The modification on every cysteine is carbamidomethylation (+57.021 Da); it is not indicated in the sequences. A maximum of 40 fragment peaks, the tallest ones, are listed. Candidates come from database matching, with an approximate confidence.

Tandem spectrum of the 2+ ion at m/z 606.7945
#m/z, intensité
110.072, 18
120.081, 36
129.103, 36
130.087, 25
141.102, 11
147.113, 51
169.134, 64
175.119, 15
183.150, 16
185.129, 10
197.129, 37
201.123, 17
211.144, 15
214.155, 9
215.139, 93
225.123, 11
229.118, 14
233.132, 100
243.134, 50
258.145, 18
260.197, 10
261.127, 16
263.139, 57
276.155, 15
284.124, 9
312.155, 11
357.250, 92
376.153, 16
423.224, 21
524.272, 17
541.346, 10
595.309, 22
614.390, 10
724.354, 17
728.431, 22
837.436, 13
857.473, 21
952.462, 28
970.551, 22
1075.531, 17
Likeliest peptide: M(+15.99)IDLEATFEK
Estimated confidence: confident
Modified residues: oxidation on M1
Chemical formula: C53H85N11O19S
Precursor error: +0.0 ppm
Explained intensity: 44%
Backbone bonds with an ion: 8 of 9
Observed mass: 1211.574 Da
Specificity: one end was not made by the enzyme
Order not shown by the fragments: M1-I2
Peak identities:
ion	m/z
imm(F)	120.081
y1-H2O	129.103
y1-NH3	130.087
y1	147.113
b2-CH4SO	197.129
a2	233.132
y2-H2O	258.145
b2	261.127
y2	276.155
b3-CH4SO	312.155
b3	376.153
y3	423.224
y4	524.272
y5	595.309
y6	724.354
y7	837.436
y8	952.462

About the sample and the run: Species listed for the study: Spodoptera frugiperda and Trichoplusia ni. The sample: strain: Sf21; material: cells; extract: tryptic peptides, high pH reversed-phase prefractionated; method: MaxQuant Andromeda peak list, HCD FTMS. Proteolysis was carried out with trypsin. Fragment peaks have been charge-reduced to 1+ wherever their charge could be determined.